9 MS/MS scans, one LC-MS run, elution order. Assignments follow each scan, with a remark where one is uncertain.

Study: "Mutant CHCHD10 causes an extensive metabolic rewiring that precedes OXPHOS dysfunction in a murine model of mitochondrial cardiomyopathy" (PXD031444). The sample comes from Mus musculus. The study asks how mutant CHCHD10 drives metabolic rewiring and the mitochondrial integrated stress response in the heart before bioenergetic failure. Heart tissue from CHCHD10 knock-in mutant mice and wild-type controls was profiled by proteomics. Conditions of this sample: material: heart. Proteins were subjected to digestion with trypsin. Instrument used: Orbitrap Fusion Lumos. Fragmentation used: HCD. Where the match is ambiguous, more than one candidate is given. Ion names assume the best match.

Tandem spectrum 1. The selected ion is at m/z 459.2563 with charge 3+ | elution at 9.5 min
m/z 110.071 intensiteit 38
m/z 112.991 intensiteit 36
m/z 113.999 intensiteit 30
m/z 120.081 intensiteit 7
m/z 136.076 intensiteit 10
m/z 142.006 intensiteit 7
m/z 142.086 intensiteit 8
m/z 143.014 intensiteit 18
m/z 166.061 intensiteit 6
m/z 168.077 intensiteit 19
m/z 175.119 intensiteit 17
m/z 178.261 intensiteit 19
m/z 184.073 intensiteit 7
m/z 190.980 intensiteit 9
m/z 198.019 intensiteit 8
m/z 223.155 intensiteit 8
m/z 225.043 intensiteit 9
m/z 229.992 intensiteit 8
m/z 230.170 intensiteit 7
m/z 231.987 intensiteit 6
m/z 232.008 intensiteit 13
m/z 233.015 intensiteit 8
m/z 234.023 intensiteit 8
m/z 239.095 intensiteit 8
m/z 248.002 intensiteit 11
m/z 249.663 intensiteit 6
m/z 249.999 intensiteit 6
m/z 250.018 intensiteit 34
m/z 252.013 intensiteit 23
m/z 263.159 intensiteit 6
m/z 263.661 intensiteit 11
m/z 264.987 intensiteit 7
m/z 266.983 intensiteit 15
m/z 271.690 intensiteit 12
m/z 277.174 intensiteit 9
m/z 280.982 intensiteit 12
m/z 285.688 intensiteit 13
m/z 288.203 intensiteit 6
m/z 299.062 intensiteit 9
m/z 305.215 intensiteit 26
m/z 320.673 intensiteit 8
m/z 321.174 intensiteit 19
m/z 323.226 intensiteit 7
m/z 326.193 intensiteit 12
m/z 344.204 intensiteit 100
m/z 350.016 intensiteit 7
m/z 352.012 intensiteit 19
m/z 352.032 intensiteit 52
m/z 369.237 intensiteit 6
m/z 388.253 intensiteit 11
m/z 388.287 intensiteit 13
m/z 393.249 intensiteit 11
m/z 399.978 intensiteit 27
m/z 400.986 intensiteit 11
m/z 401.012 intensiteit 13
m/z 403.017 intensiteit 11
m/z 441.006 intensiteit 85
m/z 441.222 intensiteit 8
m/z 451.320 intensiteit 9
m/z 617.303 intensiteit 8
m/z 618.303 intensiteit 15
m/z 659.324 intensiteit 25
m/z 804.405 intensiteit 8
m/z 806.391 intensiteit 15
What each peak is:
175.119 → y1+ +R
659.324 → y7+
806.391 → y8+ +F
285.688 → b2++ +K(tmtpro)H
277.174 → b2-NH3++
110.071 → Imm-H
120.081 → Imm-F
305.215 → tag ion
Assignment: K(tmtpro)HFGAGGNQR
How sure: 35%

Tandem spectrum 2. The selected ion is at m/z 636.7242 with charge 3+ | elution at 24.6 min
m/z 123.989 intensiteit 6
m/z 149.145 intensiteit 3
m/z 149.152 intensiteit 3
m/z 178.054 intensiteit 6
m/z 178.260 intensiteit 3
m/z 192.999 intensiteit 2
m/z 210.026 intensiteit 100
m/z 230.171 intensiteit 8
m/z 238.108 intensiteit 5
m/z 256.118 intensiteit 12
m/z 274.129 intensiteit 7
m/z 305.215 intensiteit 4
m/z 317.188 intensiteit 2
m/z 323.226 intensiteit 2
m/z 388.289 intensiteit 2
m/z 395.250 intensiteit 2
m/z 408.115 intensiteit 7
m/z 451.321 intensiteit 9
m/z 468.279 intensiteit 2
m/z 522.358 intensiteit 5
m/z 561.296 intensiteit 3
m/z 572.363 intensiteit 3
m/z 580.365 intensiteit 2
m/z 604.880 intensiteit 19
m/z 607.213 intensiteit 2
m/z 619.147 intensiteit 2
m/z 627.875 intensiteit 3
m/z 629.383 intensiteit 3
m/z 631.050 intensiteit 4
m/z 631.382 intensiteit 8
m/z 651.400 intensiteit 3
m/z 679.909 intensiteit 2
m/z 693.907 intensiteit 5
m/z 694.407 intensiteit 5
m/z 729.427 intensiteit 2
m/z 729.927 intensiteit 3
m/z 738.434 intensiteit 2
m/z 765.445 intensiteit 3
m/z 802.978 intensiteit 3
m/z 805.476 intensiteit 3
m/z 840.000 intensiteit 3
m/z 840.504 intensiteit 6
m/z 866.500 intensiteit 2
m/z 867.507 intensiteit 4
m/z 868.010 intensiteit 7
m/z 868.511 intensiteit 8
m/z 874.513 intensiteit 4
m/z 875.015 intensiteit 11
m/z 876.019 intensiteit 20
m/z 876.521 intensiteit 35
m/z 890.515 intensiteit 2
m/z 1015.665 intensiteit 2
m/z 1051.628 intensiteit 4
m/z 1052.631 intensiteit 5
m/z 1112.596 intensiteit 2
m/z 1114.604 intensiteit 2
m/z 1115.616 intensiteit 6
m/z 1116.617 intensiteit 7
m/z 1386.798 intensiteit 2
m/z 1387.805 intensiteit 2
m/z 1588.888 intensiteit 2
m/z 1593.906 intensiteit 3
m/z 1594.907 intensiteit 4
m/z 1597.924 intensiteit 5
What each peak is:
451.321 → y1+ +K(tmtpro)
522.358 → y2+ +A
651.400 → y3+ +E
765.445 → y4+ +N
876.521 → y10++
395.250 → b4++
1015.665 → b6+ +LL
572.363 → b7++ +Q
629.383 → b8++ +N
1386.798 → b9+ +E
693.907 → b9++
729.427 → b10++ +A
868.010 → y10-NH3++
631.050 → prec-NH3+++
305.215 → tag ion
694.407 → b9++ isotope
729.927 → b10++ isotope
868.511 → y10-NH3++ isotope
1387.805 → b9+ isotope
Assignment: RK(tmtpro)AELLQNEAK(tmtpro)
How sure: 99%
Molecular formula: C71[13C]14H148N20[15N]4O24; Theoretical neutral mass: 1907.1449 Da; Precursor mass error: +3.1 ppm; Cleavages seen: 7 of 10

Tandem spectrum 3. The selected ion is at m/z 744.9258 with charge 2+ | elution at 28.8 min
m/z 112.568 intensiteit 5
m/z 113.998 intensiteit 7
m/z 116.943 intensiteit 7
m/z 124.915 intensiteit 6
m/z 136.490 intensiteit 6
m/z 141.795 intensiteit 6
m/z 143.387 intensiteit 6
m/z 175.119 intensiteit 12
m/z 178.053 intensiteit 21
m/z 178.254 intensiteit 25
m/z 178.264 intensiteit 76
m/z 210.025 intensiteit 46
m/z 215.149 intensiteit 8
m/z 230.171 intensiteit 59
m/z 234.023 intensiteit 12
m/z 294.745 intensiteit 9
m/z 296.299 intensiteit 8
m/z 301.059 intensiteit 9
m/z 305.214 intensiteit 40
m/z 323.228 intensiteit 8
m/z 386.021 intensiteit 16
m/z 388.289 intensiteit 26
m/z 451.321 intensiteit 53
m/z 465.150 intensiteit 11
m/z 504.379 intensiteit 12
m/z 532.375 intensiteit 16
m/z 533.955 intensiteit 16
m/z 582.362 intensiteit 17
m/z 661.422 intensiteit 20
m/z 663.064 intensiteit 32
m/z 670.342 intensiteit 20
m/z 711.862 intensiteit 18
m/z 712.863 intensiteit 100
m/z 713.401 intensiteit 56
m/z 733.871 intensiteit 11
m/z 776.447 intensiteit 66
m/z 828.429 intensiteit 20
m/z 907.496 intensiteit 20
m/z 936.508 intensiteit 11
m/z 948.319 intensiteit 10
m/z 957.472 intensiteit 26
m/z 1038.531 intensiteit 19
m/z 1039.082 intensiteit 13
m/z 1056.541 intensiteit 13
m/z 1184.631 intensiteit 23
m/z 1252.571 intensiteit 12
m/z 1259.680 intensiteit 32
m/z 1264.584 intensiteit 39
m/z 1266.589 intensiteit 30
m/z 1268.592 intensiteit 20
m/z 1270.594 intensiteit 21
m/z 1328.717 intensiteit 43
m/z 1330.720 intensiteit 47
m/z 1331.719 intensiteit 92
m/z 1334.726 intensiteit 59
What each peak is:
451.321 → y1+ +K(tmtpro)
582.362 → y2+ +M
713.401 → y3+ +M
828.429 → y4+ +D
957.472 → y5+ +E
1056.541 → y6+ +V
532.375 → b2+ +K(tmtpro)V
661.422 → b3+ +E
776.447 → b4+ +D
907.496 → b5+ +M
1038.531 → b6+ +M
504.379 → a2+
305.214 → tag ion
Assignment: K(tmtpro)VEDMMK(tmtpro)
How sure: 75%
Also possible: (tmtpro)-KVEDMMK(tmtpro) 15%

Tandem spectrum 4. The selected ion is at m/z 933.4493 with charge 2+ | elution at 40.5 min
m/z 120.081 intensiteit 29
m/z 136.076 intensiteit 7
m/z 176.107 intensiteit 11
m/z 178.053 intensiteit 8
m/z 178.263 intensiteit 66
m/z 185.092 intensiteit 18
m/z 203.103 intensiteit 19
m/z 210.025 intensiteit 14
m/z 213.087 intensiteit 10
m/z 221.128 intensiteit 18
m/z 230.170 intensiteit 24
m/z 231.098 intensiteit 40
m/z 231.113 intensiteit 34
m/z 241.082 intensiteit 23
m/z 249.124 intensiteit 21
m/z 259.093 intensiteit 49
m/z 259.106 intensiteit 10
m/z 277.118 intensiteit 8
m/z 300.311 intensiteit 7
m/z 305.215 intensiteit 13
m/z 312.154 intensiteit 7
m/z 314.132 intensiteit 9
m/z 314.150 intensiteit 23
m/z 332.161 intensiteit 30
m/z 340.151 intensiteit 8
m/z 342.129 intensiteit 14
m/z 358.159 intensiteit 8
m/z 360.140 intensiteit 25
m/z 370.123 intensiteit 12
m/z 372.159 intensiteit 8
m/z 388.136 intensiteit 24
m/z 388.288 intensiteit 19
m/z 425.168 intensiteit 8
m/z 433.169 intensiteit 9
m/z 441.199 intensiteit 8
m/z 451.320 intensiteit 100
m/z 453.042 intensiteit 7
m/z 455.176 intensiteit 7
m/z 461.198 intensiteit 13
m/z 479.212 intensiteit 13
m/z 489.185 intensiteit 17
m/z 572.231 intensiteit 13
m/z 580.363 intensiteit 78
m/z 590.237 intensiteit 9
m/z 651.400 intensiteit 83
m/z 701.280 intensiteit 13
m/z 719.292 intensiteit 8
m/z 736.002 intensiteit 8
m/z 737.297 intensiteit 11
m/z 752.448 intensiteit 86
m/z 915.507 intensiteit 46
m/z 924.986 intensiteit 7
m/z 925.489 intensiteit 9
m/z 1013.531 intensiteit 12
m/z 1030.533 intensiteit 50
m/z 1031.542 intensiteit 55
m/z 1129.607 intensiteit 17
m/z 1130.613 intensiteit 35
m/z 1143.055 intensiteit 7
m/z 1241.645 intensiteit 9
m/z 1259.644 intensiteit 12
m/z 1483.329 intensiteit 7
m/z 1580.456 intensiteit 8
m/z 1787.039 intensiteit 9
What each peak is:
451.320 → y1+ +K(tmtpro)
580.363 → y2+ +E
651.400 → y3+ +A
752.448 → y4+ +T
915.507 → y5+ +Y
1030.533 → y6+ +D
1129.607 → y7+ +V
249.124 → b2+ +FT
479.212 → b4+ +TE
737.297 → b6+ +EE
231.113 → b2-H2O+
332.161 → b3-H2O+
461.198 → b4-H2O+
719.292 → b6-H2O+
221.128 → a2+
185.092 → internal TT-H2O
203.103 → internal TT
213.087 → internal TE-H2O
231.098 → internal TE
241.082 → internal EE-H2O
259.093 → internal EE
340.151 → internal EEV-H2O
342.129 → internal TEE-H2O
358.159 → internal EEV
360.140 → internal TEE
370.123 → internal EEE-H2O
388.136 → internal EEE
489.185 → internal TEEE
120.081 → Imm-F
136.076 → Imm-Y
305.215 → tag ion
1031.542 → y6+ isotope
Assignment: FTTEEEVDYTAEK(tmtpro)
How sure: 99%
Molecular formula: C76[13C]7H125N15[15N]2O31; Theoretical neutral mass: 1864.8903 Da; Precursor mass error: -3.3 ppm; Cleavages seen: 9 of 12

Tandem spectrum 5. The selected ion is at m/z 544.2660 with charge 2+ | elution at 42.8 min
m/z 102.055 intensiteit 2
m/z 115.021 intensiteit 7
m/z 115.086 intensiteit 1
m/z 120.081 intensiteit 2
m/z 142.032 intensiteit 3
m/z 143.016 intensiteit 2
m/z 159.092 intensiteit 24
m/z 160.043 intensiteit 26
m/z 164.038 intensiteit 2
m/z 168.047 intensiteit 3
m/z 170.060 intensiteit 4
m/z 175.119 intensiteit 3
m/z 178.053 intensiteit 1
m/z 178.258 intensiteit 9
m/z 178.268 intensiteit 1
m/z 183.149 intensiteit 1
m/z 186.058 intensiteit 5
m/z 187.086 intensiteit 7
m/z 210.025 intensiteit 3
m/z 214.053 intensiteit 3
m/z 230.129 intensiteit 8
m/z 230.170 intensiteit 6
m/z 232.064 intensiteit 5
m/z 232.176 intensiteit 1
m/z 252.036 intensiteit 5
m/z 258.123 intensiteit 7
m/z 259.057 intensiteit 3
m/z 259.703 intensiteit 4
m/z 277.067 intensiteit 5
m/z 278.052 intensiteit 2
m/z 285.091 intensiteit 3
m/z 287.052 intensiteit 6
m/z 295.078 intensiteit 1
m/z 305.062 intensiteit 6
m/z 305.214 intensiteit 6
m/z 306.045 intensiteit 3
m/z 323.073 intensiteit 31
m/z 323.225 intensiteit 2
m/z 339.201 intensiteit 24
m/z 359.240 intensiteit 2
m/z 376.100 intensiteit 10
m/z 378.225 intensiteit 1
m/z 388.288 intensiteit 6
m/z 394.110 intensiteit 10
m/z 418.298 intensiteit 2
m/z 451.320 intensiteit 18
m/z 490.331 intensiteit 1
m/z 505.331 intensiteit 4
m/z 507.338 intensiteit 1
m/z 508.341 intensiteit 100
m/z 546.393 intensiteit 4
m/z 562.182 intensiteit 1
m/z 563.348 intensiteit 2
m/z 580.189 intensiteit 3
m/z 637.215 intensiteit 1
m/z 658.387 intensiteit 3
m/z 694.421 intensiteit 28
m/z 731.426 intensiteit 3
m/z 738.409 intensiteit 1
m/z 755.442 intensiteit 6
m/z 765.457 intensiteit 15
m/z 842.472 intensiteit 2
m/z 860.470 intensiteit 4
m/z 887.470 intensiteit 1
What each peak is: no assignments
Assignment: unidentified

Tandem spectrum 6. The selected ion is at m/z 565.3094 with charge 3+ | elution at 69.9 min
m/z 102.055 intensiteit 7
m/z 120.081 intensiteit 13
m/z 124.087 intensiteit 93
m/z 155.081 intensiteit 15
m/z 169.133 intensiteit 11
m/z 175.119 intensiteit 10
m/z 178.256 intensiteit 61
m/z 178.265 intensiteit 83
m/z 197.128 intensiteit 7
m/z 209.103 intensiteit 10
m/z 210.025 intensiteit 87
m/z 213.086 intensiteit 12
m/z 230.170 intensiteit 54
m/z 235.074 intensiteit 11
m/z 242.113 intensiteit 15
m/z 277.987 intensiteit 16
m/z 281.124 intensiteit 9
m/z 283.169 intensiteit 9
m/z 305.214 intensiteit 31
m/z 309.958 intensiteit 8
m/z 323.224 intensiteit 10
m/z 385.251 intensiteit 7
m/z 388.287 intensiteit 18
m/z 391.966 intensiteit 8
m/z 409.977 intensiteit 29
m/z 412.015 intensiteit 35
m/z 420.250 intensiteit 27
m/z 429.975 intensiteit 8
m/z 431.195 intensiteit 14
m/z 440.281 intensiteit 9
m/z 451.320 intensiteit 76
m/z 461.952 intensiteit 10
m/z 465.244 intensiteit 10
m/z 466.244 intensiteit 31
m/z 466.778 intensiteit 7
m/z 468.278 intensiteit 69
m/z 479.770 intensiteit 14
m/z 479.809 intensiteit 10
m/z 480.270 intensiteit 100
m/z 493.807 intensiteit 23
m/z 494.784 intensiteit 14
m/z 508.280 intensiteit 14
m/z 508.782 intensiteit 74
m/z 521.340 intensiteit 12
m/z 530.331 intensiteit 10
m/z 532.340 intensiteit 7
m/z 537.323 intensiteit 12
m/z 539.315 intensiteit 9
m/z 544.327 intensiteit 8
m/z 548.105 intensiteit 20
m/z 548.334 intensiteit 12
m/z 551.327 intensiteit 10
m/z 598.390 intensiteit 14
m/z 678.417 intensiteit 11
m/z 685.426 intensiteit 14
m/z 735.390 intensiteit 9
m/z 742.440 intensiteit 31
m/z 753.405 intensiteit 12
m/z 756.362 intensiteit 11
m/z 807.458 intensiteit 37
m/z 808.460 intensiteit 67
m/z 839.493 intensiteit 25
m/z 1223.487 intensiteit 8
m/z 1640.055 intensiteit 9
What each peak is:
451.320 → y1+ +K(tmtpro)
598.390 → y2+ +F
685.426 → y3+ +S
742.440 → y4+ +G
839.493 → y5+ +P
420.250 → y5++
235.074 → b2+ +M(ox)S
431.195 → b4+ +PV
756.362 → b7+ +PDL
120.081 → Imm-F
305.214 → tag ion
Assignment: M(ox)SPVPDLVPGSFK(tmtpro)
How sure: 95%
Molecular formula: C71[13C]7H125N15[15N]2O22S; Theoretical neutral mass: 1692.9081 Da; Precursor mass error: -1.0 ppm; Cleavages seen: 8 of 12

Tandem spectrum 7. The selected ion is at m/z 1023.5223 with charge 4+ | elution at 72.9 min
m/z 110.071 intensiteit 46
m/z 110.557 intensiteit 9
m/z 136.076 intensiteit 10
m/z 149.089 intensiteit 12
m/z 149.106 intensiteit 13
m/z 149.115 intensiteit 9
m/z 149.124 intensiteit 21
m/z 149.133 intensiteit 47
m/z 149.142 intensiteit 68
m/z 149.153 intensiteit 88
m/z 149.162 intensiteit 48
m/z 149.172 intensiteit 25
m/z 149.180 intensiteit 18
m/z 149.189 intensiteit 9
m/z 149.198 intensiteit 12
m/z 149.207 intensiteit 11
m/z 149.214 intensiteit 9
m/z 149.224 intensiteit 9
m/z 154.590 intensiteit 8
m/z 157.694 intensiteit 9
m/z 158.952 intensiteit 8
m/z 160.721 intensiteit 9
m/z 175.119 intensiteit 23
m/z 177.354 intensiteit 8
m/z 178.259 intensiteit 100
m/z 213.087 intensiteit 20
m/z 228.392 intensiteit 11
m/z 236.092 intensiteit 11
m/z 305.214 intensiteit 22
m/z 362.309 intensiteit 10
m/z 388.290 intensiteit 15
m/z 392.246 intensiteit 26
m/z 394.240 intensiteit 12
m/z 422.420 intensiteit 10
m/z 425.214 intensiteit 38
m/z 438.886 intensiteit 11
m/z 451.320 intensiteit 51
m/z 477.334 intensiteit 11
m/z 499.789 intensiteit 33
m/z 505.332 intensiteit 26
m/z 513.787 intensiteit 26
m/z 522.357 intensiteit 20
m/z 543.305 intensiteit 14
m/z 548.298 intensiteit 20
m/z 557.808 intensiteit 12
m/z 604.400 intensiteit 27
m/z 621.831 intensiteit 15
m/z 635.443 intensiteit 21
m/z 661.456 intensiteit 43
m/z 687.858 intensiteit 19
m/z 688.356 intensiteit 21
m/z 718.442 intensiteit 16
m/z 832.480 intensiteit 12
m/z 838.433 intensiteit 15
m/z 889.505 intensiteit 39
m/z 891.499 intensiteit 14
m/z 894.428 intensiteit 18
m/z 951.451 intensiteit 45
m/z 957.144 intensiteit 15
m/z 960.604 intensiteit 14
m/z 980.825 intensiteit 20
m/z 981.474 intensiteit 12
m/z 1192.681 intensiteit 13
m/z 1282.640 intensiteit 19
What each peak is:
175.119 → y1+ +R
425.214 → y3+ +SY
894.428 → y8+
951.451 → y9+ +G
392.246 → b1+ +(tmtpro)-S
505.332 → b2+ +I
604.400 → b3+ +V
718.442 → b4+ +N
832.480 → b5+ +N
889.505 → b6+ +G
513.787 → b7++ +H
687.858 → b10++ +SFN
548.298 → b8-H2O++
621.831 → b9-H2O++
981.474 → b15-H2O++
477.334 → a2+
110.071 → Imm-H
136.076 → Imm-Y
305.214 → tag ion
688.356 → b10++ isotope
Assignment: (tmtpro)-SIVNNGHSFNVEFDDSQDNAVLK(tmtpro)GGPLSDSYR with an M+1 precursor
How sure: 80%
Also possible: (tmtpro)-SIVNNGHSFNVEFDDSQDN(deam)AVLK(tmtpro)GGPLSDSYR 10%

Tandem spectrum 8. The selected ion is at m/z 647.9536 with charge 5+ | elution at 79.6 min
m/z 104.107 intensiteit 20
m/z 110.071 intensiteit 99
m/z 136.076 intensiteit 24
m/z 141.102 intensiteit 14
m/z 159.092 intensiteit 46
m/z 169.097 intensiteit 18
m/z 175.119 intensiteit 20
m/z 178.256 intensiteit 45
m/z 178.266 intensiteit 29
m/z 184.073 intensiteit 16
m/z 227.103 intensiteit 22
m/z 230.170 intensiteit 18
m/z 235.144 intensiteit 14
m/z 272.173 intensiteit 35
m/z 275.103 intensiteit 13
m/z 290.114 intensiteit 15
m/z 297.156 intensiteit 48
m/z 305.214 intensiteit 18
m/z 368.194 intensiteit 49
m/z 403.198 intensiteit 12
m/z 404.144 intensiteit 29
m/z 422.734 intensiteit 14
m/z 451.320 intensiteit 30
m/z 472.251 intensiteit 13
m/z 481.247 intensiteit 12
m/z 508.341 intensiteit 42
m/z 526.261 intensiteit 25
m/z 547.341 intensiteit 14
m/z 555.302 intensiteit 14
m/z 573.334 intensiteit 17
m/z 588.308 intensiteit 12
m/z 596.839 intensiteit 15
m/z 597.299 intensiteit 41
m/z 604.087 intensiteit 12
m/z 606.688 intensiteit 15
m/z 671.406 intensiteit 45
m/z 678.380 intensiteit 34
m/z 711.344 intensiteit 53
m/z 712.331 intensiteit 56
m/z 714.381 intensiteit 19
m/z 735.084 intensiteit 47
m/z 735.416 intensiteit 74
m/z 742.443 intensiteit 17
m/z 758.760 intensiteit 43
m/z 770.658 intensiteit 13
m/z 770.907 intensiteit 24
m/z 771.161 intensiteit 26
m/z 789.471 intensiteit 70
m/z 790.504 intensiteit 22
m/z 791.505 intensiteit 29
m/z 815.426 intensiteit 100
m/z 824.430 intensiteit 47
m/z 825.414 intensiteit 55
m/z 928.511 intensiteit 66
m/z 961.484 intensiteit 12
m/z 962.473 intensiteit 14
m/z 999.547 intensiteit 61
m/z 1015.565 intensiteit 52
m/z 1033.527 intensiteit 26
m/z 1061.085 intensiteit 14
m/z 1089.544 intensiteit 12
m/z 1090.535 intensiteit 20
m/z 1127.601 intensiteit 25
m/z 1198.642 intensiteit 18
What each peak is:
175.119 → y1+ +R
526.261 → y4+ +YST
597.299 → y5+ +A
711.344 → y6+ +N
824.430 → y7+ +L
961.484 → y8+ +H
481.247 → y8++
1089.544 → y10+ +GA
422.734 → b5++
606.688 → b11+++
735.416 → b15+++
110.071 → Imm-H
136.076 → Imm-Y
305.214 → tag ion
Assignment: (tmtpro)-N(deam)RPGNALEK(tmtpro)EVESIGAHLNAYSTR
How sure: 60%
Also possible: (tmtpro)-NRPGN(deam)ALEK(tmtpro)EVESIGAHLNAYSTR 25%

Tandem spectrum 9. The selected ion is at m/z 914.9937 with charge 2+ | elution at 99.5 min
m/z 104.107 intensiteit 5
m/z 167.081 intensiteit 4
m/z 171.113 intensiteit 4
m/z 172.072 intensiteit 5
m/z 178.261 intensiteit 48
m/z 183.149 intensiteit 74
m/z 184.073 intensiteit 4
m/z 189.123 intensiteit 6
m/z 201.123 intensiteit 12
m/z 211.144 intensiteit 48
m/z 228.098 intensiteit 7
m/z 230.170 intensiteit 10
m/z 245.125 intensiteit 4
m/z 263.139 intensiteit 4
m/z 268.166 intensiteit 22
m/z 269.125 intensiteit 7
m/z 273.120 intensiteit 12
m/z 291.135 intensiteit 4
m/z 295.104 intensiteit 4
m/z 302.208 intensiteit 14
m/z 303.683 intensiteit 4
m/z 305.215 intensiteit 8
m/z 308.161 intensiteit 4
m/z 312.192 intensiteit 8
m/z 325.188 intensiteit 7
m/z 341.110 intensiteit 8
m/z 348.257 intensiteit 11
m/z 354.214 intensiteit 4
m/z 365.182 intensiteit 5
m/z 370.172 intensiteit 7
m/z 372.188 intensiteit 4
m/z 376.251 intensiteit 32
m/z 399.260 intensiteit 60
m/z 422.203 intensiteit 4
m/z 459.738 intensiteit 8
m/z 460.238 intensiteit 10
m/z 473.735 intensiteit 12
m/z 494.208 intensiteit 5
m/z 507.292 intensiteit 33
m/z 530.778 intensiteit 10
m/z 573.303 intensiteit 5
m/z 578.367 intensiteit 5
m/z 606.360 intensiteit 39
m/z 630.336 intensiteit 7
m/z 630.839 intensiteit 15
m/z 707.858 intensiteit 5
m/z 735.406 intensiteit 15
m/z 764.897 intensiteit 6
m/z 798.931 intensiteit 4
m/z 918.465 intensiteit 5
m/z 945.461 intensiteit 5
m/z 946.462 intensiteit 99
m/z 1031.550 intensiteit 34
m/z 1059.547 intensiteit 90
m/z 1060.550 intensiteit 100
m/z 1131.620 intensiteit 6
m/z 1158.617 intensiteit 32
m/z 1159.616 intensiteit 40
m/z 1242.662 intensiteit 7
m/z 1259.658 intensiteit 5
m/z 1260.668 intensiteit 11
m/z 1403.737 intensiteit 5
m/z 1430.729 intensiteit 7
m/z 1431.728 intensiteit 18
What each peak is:
189.123 → y2+ +GI
302.208 → y3+ +L
399.260 → y4+ +P
376.251 → b1+ +(tmtpro)-A
507.292 → b2+ +M
606.360 → b3+ +V
735.406 → b4+ +E
946.462 → b7+ +N(-nh3)GG
1059.547 → b8+ +L
1158.617 → b9+ +V
1259.658 → b10+ +T
1430.729 → b12+ +GN
171.113 → y2-H2O+
348.257 → a1+
578.367 → a3+
918.465 → a7+
1031.550 → a8+
172.072 → internal GN
183.149 → internal PL-CO
201.123 → internal VT
211.144 → internal PL
268.166 → internal PLG
269.125 → internal GNP
273.120 → internal TGN
325.188 → internal NPL
341.110 → internal EN(-nh3)GG
370.172 → internal TGNP
372.188 → internal VTGN
305.215 → tag ion
1060.550 → b8+ isotope
1159.616 → b9+ isotope
Assignment: (tmtpro)-AMVEN(-nh3)GGLVTGNPLGI
How sure: 70%